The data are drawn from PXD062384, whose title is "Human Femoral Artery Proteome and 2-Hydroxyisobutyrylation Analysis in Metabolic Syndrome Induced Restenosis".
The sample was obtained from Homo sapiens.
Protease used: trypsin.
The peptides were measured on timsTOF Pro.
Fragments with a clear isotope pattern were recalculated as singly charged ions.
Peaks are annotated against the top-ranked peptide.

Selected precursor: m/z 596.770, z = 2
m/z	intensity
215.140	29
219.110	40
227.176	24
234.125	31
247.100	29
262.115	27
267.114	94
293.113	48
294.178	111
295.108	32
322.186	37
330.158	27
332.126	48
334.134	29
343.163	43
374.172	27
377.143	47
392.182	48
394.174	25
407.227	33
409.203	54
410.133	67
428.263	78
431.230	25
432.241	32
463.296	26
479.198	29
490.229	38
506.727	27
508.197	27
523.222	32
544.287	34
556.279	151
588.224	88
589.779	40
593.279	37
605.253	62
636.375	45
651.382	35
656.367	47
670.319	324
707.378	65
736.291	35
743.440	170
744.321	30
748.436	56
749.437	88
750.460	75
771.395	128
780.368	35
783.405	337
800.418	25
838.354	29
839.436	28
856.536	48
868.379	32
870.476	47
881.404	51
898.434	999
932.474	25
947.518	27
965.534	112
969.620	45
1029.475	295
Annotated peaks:
y(2) 294.178
y(3) 409.203
y(4) 556.279
y(5) 670.319
y(6) 783.405
y(7) 898.434
y(8) 1029.475
b(2) 295.108
b(3) 410.133
b(4) 523.222
y(3)-17 392.182
y(7)-17 881.404
y(8)-17(2+) 506.727
a(2) 267.114
int. DIN 343.163
int. NFD 377.143
int. DINF 490.229
Proposed peptide: YMDINFDFK
Reliability: confident
Chemical formula: C56H77N11O16S
Stretches of unproven order: F8-K9